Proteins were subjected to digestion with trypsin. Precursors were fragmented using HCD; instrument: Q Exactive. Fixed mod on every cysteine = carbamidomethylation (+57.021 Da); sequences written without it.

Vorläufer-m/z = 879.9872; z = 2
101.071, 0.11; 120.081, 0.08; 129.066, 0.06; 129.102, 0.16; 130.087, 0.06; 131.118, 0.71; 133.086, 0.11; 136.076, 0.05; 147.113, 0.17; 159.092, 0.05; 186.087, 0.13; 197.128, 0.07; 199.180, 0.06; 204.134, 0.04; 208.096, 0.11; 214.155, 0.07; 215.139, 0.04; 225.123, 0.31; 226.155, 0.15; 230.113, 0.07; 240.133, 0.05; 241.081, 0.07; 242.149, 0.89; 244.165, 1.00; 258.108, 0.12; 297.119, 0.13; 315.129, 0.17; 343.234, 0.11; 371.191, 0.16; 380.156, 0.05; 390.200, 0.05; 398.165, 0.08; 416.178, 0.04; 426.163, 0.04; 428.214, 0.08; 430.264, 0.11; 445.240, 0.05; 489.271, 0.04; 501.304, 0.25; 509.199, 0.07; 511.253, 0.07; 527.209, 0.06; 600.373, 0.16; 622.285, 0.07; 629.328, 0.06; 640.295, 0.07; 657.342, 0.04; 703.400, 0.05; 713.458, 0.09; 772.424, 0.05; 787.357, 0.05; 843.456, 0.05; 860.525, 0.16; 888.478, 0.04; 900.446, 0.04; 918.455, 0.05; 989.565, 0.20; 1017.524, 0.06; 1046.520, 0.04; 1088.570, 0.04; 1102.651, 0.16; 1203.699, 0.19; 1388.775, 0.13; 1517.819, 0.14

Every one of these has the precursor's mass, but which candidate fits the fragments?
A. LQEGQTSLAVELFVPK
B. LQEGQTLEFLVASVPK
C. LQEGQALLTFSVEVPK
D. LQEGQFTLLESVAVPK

Answer: B
In terms of matched b and y ions, the counts are 10 for A, 17 for B, 9 for C and 10 for D.

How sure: confident, 99%
Explained peaks: 101.071 [immonium Q] | 120.081 [immonium F] | 129.102 [y1-H2O] | 130.087 [y1-NH3] | 147.113 [y1] | 186.087 [internal GQ] | 197.128 [internal VP] | 214.155 [a2] | 215.139 [internal TL] | 225.123 [b2-NH3] | 226.155 [y2-H2O] | 230.113 [internal QT] | 242.149 [b2] | 244.165 [y2] | 258.108 [internal QE] | 297.119 [internal QEG-H2O] | 315.129 [internal QEG] | 343.234 [y3] | 371.191 [b3] | 390.200 [internal LEF] | 416.178 [internal EGQT] | 428.214 [b4] | 430.264 [y4] | 489.271 [internal EFLV] | 501.304 [y5] | 600.373 [y6] | 640.295 [b6-NH3] | 713.458 [y7] | 860.525 [y8] | 989.565 [y9] | 1046.520 [b9] | 1102.651 [y10] | 1203.699 [y11] | 1388.775 [y13] | 1517.819 [y14]